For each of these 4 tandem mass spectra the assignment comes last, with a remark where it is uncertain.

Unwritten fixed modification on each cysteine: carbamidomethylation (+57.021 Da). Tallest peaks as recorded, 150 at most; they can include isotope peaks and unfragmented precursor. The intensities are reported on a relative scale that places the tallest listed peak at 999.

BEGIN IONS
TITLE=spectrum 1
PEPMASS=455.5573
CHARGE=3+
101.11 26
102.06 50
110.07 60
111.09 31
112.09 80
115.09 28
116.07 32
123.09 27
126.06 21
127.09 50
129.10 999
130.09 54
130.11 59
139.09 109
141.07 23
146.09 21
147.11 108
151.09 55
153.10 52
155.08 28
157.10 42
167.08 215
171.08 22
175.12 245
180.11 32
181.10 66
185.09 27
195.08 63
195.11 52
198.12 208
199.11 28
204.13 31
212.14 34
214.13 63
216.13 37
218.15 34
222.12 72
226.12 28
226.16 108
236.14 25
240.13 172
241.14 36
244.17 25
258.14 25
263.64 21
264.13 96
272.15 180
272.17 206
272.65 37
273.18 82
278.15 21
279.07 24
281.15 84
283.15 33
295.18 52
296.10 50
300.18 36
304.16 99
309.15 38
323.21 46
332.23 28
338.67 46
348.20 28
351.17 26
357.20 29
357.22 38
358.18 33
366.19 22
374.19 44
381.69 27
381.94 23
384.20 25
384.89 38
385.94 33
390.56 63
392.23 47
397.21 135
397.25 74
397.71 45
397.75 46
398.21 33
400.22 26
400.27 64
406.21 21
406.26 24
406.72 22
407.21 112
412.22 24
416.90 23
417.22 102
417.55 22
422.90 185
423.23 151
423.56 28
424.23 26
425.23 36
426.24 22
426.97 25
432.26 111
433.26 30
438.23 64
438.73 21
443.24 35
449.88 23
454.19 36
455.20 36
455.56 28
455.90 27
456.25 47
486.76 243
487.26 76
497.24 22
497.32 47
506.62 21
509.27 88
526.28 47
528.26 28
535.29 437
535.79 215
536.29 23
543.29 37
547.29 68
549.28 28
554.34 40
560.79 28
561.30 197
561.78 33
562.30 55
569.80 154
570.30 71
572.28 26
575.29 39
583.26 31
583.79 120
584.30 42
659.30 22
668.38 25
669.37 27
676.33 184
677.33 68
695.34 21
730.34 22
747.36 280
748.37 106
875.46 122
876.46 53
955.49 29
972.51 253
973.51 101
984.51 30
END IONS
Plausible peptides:
* KS[+79.9663]PPKADEKER: 0.99
Monoisotopic mass: 1363.6497 Da | Mass error: +0.3 ppm | Cleavages seen: 9 of 10 | Observed mass: 1363.650 Da
Marked peaks: a1 101.11, Imm-E 102.06, Imm-R-NH3 112.09, y1 175.12, internal PP 195.11, b2-H3PO4 198.12, internal PK 226.16, internal EK-H2O 240.13, internal EK-H2O 13C 241.14, internal EK 258.14, y4-H2O++ 272.15, y4-H2O++ 13C 272.65, b2-NH3 279.07, y4++ 281.15, b3-H3PO4 295.18, b2 296.10, y2 304.16, internal PPK 323.21, y5++ 338.67, y9+++ 357.20, y6++ 374.19, b4-H3PO4 392.23, internal PKAD 412.22, prec-H3PO4+++ 422.90, prec-H3PO4+++ 13C 423.23, prec-H3PO4+++ 13C2 423.56, y3 432.26, y3 13C 433.26, y7++ 438.23, y7++ 13C 438.73, prec-NH3+++ 449.88, prec+++ 455.56, prec+++ 13C 455.90, y8++ 486.76, y8++ 13C 487.26, internal PPKAD 509.27, y9-H2O++ 526.28, y9++ 535.29, y9++ 13C 535.79, y9++ 13C2 536.29, y4-H2O 543.29, y4 561.30, y4 13C 562.30, y10-H3PO4++ 569.80, y10-H3PO4++ 13C 570.30, y5-NH3 659.30, y5 676.33, y5 13C 677.33, y6-NH3 730.34, y6 747.36, y6 13C 748.37, y7 875.46, y7 13C 876.46, y8-NH3 955.49, y8 972.51, y8 13C 973.51

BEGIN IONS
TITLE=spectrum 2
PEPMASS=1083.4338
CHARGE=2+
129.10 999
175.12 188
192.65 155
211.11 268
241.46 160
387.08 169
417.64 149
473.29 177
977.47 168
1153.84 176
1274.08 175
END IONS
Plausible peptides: no reliable match
Observed mass: 2164.853 Da

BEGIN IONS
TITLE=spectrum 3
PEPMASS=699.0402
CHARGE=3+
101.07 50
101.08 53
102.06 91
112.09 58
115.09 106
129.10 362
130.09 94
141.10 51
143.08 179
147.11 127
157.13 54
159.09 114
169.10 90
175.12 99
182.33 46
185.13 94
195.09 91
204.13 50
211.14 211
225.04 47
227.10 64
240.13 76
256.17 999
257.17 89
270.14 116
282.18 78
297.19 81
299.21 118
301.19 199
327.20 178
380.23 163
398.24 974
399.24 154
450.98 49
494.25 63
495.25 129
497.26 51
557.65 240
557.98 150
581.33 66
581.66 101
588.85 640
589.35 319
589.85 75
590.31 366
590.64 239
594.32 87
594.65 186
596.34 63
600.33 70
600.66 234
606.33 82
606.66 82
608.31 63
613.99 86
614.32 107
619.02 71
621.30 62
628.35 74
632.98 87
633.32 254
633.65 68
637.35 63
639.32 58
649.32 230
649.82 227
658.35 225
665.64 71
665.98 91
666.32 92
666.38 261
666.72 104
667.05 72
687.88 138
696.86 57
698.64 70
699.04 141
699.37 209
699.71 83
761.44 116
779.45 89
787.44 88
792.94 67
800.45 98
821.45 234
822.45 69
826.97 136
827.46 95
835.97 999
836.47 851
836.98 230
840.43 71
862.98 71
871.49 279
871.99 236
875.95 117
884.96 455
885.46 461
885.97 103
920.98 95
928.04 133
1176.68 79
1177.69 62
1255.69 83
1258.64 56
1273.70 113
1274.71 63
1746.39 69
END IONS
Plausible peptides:
* AALAPAKES[+79.9663]PRKGAAPTPPGK: 0.99
Monoisotopic mass: 2094.0987 Da | Mass error: +0.0 ppm | Cleavages seen: 9 of 20 | Observed mass: 2094.099 Da
Marked peaks: Imm-E 102.06, Imm-R-NH3 112.09, a2 115.09, y1-H2O 129.10, y1-NH3 130.09, internal AP-CO 141.10, b2 143.08, y1 147.11, internal AL-CO 157.13, internal AP 169.10, internal AL 185.13, y2 204.13, internal APA 240.13, b3 256.17, b3 13C 257.17, internal APT 270.14, internal LAP 282.18, internal PAK 297.19, a4 299.21, y3 301.19, b4 327.20, y4-H2O 380.23, y4 398.24, y4 13C 399.24, y12++ 588.85, y12++ 13C 589.35, y12++ 13C2 589.85, y6 596.34, y18+++ 613.99, y18+++ 13C 614.32, prec-H3PO4+++ 666.38, prec-H3PO4+++ 13C 666.72, prec-H3PO4+++ 13C2 667.05, y14-H3PO4++ 687.88, prec+++ 699.04, prec+++ 13C 699.37, prec+++ 13C2 699.71, y16-H3PO4++ 787.44, b17-H3PO4++ 800.45, b9-H3PO4 821.45, b9-H3PO4 13C 822.45, y17-H3PO4++ 835.97, y17-H3PO4++ 13C 836.47, y17-H3PO4++ 13C2 836.98, b17-H2O++ 840.43, y18-H3PO4++ 871.49, y18-H3PO4++ 13C 871.99, y17-H2O++ 875.95, y17++ 884.96, y17++ 13C 885.46, y17++ 13C2 885.97, y19-H3PO4++ 928.04, y12 1176.68, y12 13C 1177.69

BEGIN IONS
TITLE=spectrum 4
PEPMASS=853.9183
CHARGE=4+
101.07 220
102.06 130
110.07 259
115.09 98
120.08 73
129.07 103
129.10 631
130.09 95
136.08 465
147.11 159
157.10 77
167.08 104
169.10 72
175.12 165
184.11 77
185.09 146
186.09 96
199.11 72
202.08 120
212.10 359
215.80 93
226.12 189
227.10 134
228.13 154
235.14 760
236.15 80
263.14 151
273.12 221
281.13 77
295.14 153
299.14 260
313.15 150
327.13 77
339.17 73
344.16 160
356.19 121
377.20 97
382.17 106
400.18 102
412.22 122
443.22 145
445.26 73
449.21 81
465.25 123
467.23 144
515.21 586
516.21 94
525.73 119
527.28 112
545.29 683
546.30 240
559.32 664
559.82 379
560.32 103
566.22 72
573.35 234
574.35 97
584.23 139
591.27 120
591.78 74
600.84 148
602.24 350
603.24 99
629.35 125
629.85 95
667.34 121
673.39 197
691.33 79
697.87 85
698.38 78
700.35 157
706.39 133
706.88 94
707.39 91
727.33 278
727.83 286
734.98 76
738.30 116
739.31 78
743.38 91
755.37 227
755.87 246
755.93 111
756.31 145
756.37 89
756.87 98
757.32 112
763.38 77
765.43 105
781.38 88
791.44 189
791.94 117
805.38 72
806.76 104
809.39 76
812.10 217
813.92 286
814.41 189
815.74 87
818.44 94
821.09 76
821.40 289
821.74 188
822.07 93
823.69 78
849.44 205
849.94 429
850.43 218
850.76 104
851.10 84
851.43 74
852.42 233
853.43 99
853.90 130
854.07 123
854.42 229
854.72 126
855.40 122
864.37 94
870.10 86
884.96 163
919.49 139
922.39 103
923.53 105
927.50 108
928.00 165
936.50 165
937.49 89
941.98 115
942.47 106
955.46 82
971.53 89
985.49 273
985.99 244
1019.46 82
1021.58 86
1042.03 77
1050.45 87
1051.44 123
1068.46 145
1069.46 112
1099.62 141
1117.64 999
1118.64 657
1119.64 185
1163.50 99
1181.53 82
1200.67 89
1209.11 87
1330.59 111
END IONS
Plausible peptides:
* YVPNSTDSPGPSQISNAAVQTT[+79.9663]PPHLKPATEK: 0.98
Monoisotopic mass: 3411.6348 Da | Mass error: +2.7 ppm | Cleavages seen: 15 of 31 | Observed mass: 3411.644 Da
Marked peaks: Imm-Q 101.07, Imm-E 102.06, Imm-H 110.07, y1-H2O 129.10, y1-NH3 130.09, Imm-Y 136.08, y1 147.11, internal SP-CO 157.10, internal SP-H2O 167.08, internal PA 169.10, internal PN-CO 184.11, internal SP 185.09, internal NA 186.09, internal NS 202.08, internal PN 212.10, internal VQ 228.13, a2 235.14, a2 13C 236.15, b2 263.14, internal SNA 273.12, internal PNS-H2O 281.13, internal PSQ-H2O 295.14, internal PNS 299.14, internal PSQ 313.15, internal SPGP 339.17, internal SNAA 344.16, internal NAAV 356.19, y3 377.20, internal PNST 400.18, internal QISN 443.22, internal PPHL 445.26, internal PGPSQ 467.23, internal PNSTD 515.21, internal PNSTD 13C 516.21, y5-H2O 527.28, y5 545.29, y5 13C 546.30, y10++ 559.32, y10++ 13C 559.82, y10++ 13C2 560.32, internal PPHLK 573.35, internal PPHLK 13C 574.35, y11-H3PO4++ 600.84, internal PNSTDS 602.24, internal PNSTDS 13C 603.24, y6 673.39, y12++ 700.35, y13-H2O++ 755.37, y13-NH3++ 755.87, y13-NH3++ 13C 756.37, y13-NH3++ 13C2 756.87, y14++ 813.92, y14++ 13C 814.41, y15++ 849.44, prec++++ 853.90, b8 864.37, y16++ 884.96, y8 923.53, y18-H3PO4++ 936.50, y17++ 941.98, y17++ 13C 942.47, y18++ 985.49, y18++ 13C 985.99, y19++ 1042.03, y10-H2O 1099.62, y10 1117.64, y10 13C 1118.64, y10 13C2 1119.64, y11-H3PO4 1200.67, b13 1330.59

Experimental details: In terms of species, the sample is from Homo sapiens. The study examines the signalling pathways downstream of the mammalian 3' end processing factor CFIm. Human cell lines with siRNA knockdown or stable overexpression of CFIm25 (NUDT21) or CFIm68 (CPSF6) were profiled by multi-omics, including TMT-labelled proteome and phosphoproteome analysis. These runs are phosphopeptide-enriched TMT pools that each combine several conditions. Urea lysis, reduction and alkylation, Lys-C/trypsin digestion, C18 desalting, TMT 6-plex labelling, IMAC phosphopeptide enrichment; nano-LC C18 90 min gradient, Q Exactive HF, top-10 data-dependent acquisition. What were the spectra measured on? Q Exactive HF.